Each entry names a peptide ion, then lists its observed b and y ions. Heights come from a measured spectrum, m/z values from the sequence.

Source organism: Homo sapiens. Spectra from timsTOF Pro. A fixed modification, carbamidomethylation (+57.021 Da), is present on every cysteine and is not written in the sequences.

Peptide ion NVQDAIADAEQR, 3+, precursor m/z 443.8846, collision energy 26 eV
214.12	56 "b2"
303.18	42 "y2"
342.18	41 "b3"
432.22	55 "y3"
457.20	24 "b4"
503.26	100 "y4"
528.24	32 "b5"
618.28	89 "y5"
641.33	19 "b6"
689.32	70 "y6"
802.41	29 "y7"
827.39	34 "b8"
988.47	22 "y9"

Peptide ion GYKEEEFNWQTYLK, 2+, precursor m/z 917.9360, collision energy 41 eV
221.09	68 "b2"
260.20	97 "y2"
349.19	74 "b3"
423.26	83 "y3"
478.23	100 "b4"
524.31	95 "y4"
607.27	52 "b5"
652.37	70 "y5"
736.31	79 "b6"
838.45	6 "y6"
883.38	32 "b7"
952.49	34 "y7"
997.43	19 "b8"
1099.56	35 "y8"
1183.51	43 "b9"
1228.60	22 "y9"
1357.64	31 "y10"
1412.61	32 "b11"
1486.68	36 "y11"
1575.68	44 "b12"

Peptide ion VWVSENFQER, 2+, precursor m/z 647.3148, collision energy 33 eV
286.15	21 "b2"
385.22	15 "b3"
432.22	35 "y3"
472.26	19 "b4"
579.29	13 "y4"
601.30	61 "b5"
693.33	40 "y5"
822.37	35 "y6"
909.41	100 "y7"
990.47	24 "b8"
1008.47	40 "y8"